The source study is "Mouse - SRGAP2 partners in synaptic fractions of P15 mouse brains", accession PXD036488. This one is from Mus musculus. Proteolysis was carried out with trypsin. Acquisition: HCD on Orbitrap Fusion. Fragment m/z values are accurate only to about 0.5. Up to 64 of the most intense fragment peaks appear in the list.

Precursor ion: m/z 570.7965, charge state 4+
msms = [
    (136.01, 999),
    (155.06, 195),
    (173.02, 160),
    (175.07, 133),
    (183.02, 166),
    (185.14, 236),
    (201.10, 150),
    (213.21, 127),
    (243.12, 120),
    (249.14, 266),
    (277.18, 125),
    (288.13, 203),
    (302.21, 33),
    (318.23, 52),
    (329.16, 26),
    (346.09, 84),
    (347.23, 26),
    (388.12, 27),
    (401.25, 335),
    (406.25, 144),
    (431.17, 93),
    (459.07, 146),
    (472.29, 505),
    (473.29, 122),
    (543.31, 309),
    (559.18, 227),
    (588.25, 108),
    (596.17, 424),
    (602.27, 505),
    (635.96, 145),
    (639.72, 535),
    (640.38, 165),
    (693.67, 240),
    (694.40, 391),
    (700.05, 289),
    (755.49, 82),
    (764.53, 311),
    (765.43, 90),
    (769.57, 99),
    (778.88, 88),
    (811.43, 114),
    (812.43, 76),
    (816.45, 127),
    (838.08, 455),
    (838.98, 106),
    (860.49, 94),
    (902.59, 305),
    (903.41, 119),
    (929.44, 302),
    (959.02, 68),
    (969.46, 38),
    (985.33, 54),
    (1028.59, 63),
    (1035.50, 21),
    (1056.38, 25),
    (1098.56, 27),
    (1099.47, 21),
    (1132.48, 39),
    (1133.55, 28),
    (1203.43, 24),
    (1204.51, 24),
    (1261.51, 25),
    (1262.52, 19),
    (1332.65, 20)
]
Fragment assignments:
175.07	y(1)
288.13	y(2)
401.25	y(3)
472.29	y(4)
543.31	y(5)
635.96	y(11) 2+
764.53	y(13) 2+
838.08	y(14) 2+
559.18	y(14) 3+
902.59	y(15) 2+
602.27	y(15) 3+
959.02	y(16) 2+
639.72	y(16) 3+
694.40	y(17) 3+
201.10	b(2)
755.49	y(13)-H2O 2+
183.02	b(2)-H2O
346.09	b(3)-H2O
588.25	b(5)-H2O
778.88	b(13)-H2O 2+
860.49	b(14)-H2O 2+
173.02	a(2)
700.05	y(12) 2+ or b(11)-H2O 2+
136.01	Y immonium
473.29	y(4) M+1
Possible identities:
  EAYLEFEKSRYGTYAALLR, probability 0.99
Modified residues: none; Formula: C105H158N26O31; Calculated mass: 2279.1586 Da; Explained intensity: 63%; Protein's organism: Mus musculus; Neutral mass: 2279.157 Da